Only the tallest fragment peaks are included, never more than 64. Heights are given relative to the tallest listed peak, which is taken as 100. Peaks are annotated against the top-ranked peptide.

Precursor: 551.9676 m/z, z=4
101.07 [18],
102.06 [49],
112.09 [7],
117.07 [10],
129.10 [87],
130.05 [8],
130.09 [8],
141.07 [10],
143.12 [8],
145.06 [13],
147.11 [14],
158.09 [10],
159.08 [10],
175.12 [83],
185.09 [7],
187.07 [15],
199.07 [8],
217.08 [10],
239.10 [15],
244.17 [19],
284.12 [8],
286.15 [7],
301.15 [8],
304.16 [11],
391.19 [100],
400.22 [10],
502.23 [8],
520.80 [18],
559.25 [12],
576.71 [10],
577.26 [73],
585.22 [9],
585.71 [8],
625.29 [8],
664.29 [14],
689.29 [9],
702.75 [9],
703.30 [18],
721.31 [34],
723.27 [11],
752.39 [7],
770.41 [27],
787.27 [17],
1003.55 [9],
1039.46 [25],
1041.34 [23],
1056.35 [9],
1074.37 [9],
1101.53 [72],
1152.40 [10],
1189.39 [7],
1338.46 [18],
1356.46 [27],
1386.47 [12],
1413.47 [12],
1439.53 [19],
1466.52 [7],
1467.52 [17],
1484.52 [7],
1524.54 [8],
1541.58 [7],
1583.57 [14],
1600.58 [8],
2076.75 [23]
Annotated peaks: 101.07 [imm Q], 102.06 [imm E], 112.09 [imm R-NH3], 117.07 [int GS-CO], 145.06 [int GS], 158.09 [y1-NH3], 159.08 [int EG-CO], 175.12 [y1], 187.07 [int EG], 199.07 [int ES-H2O], 217.08 [int ES], 284.12 [b3-NH3], 286.15 [y2-H2O], 301.15 [b3], 304.16 [y2], 391.19 [y3], 400.22 [b4], 502.23 [y4-H2O], 559.25 [y5-H2O], 577.26 [y5], 664.29 [y6], 702.75 [y13^2], 703.30 [y7-H2O], 721.31 [y7], 1056.35 [y10-H2O], 1074.37 [y10], 1189.39 [y11], 1386.47 [y13-H2O], 1467.52 [b14-NH3], 1524.54 [b15-NH3], 1541.58 [b15], 2076.75 [y20]
Rank 1: KGDVEGSQSQDEGEGSGESER, carrying a calcium ion in place of two protons (+37.947 Da) at an undetermined site 0.90
Protein: Structural maintenance of chromosomes protein 3 (SMC3, Q9UQE7); Measured neutral mass: 2203.841 Da

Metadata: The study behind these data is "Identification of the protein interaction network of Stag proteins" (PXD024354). The sample originates from Homo sapiens. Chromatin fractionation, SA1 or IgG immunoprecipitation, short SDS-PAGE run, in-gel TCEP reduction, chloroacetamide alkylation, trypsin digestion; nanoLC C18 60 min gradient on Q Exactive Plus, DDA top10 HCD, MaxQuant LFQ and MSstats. Conditions of this sample: strain: HCT116 RAD21-mAID-mClover OsTIR1; material: chromatin-bound protein immunoprecipitate. Enzymatic digestion was performed using trypsin. Peaks come from MaxQuant's processed lists, in which most multiply charged fragments are given as 1+.